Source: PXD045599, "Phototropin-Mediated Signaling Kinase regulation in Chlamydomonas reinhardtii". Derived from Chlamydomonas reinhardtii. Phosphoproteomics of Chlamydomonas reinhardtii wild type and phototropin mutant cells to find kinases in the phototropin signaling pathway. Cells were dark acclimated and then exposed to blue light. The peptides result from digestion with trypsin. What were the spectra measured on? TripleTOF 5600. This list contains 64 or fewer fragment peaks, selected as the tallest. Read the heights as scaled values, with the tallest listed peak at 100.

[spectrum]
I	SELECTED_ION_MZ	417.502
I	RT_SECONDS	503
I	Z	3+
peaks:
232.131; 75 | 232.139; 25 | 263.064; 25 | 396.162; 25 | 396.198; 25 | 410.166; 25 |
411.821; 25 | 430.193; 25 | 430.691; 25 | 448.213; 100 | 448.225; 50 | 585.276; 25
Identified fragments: 232.139 y2+ +GR, 448.213 y4+ +SE, 585.276 y5+ +H, 430.691 y7++ +M[Oxidation]Q, 411.821 precursor-NH3+++
Best candidate: M[Oxidation]DQM[Oxidation]QHSEGR
P(correct): 90%
Mods: oxidation on M1 and oxidation on M4 | Elemental formula: C46H75N17O20S2 | Bonds covered: 4 of 9